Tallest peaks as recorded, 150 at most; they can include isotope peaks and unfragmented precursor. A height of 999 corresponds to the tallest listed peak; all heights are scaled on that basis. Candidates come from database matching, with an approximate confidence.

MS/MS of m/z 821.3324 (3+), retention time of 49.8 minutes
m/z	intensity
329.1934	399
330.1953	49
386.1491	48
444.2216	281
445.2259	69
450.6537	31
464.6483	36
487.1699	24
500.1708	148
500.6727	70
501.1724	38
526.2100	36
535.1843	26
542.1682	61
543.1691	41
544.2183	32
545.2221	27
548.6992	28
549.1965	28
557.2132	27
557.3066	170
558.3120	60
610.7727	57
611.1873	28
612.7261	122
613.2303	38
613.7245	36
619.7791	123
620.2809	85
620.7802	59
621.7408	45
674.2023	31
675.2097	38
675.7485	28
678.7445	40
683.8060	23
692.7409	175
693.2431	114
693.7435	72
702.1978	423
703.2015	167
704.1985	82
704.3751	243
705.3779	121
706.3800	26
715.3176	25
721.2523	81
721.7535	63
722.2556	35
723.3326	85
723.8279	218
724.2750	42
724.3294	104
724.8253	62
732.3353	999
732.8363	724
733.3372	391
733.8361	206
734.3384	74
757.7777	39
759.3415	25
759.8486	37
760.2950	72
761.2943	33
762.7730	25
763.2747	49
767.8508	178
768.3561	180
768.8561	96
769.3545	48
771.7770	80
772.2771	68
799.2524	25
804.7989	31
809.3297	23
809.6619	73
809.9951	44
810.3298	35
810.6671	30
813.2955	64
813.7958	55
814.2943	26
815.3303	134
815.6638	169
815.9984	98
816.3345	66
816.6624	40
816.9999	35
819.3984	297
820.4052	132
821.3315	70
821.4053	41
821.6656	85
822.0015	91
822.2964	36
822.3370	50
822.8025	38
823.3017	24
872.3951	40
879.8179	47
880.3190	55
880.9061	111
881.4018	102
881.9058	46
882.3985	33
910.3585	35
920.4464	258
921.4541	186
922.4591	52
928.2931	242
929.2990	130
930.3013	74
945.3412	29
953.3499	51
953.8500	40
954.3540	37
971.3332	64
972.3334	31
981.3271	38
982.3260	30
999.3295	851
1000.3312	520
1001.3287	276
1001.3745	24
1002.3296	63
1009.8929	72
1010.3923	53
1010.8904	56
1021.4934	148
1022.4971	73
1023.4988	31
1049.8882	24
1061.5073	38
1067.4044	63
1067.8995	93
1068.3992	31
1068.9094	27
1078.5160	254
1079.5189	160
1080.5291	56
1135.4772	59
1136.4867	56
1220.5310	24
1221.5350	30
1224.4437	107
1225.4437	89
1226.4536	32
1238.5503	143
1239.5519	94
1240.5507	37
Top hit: DC[+57.0215]HEC[+57.0215]PEAPQC[+57.0215]GTTDFLDPGR
Posterior probability: 99%
Other possibilities: none close
Mass error: +0.8 ppm
Cleavages seen: 15 of 20
Measured neutral mass: 2460.975 Da
Stretches of unproven order: D1-E4, P19-R21
Labelled peaks: y3 at 329.1934, y3 isotope at 330.1953, PQC[+57.0215] internal at 386.1491, y4 at 444.2216, y4 isotope at 445.2259, b7++ at 464.6483, b8++ at 500.1708, b8++ isotope at 500.6727, b8++ 2nd isotope at 501.1724, b4 at 542.1682, b4 isotope at 543.1691, PQC[+57.0215]GT internal at 544.2183, b9++ at 548.6992, b9++ isotope at 549.1965, y5 at 557.3066, y5 isotope at 558.3120, y11-H2O++ at 610.7727, b10++ at 612.7261, b10++ isotope at 613.2303, y11++ at 619.7791, y11++ isotope at 620.2809, y11++ 2nd isotope at 620.7802, a5 at 674.2023, y12++ at 683.8060, b11++ at 692.7409, b11++ isotope at 693.2431, b11++ 2nd isotope at 693.7435, b5 at 702.1978, b5 isotope at 703.2015, b5 2nd isotope at 704.1985, y6 at 704.3751, y6 isotope at 705.3779, y6 2nd isotope at 706.3800, b12++ at 721.2523, b12++ isotope at 721.7535, b12++ 2nd isotope at 722.2556, y13-H2O++ at 723.3326, y13-NH3++ at 723.8279, y13-NH3++ isotope at 724.3294, y13-NH3++ 2nd isotope at 724.8253, y13++ at 732.3353, y13++ isotope at 732.8363, y13++ 2nd isotope at 733.3372, y13++ 3rd isotope at 733.8361, y14-NH3++ at 759.3415, y14-NH3++ isotope at 759.8486, b13-H2O++ at 762.7730, y14++ at 767.8508, y14++ isotope at 768.3561, y14++ 2nd isotope at 768.8561, y14++ 3rd isotope at 769.3545, b13++ at 771.7770, b13++ isotope at 772.2771, b6 at 799.2524, b14-H2O++ at 813.2955, b14-H2O++ isotope at 813.7958, b14-H2O++ 2nd isotope at 814.2943, parent-H2O+++ at 815.3303, parent-H2O+++ isotope at 815.6638, parent-H2O+++ 2nd isotope at 815.9984, parent-H2O+++ 3rd isotope at 816.3345, y7 at 819.3984, y7 isotope at 820.4052, parent+++ at 821.3315, y7 2nd isotope at 821.4053, parent+++ isotope at 821.6656, parent+++ 2nd isotope at 822.0015, parent+++ 3rd isotope at 822.3370, y16-NH3++ at 872.3951, b15++ at 879.8179, b15++ isotope at 880.3190, y16++ at 880.9061, y16++ isotope at 881.4018, y16++ 2nd isotope at 881.9058, y8 at 920.4464, y8 isotope at 921.4541, y8 2nd isotope at 922.4591, b7 at 928.2931, b7 isotope at 929.2990, b7 2nd isotope at 930.3013, b16++ at 953.3499, b16++ isotope at 953.8500, b16++ 2nd isotope at 954.3540, a8 at 971.3332, a8 isotope at 972.3334, b8-H2O at 981.3271, b8-H2O isotope at 982.3260, b8 at 999.3295, b8 isotope at 1000.3312, b8 2nd isotope at 1001.3287, b17-NH3++ at 1001.3745, b8 3rd isotope at 1002.3296, b17++ at 1009.8929, b17++ isotope at 1010.3923, b17++ 2nd isotope at 1010.8904, y9 at 1021.4934, y9 isotope at 1022.4971, y9 2nd isotope at 1023.4988, y10-NH3 at 1061.5073, b18++ at 1067.4044, b18++ isotope at 1067.8995, b18++ 2nd isotope at 1068.3992, b18++ 3rd isotope at 1068.9094, y10 at 1078.5160, y10 isotope at 1079.5189, y10 2nd isotope at 1080.5291, y11-H2O at 1220.5310, y11-NH3 at 1221.5350, b10 at 1224.4437, b10 isotope at 1225.4437, b10 2nd isotope at 1226.4536, y11 at 1238.5503, y11 isotope at 1239.5519, y11 2nd isotope at 1240.5507

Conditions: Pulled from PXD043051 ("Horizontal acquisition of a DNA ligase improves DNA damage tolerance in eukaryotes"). Organism of origin: Adineta vaga. Conditions of this sample: material: whole animal soluble protein extract. Enzyme used for proteolysis: trypsin. The instrument in this experiment was timsTOF Pro.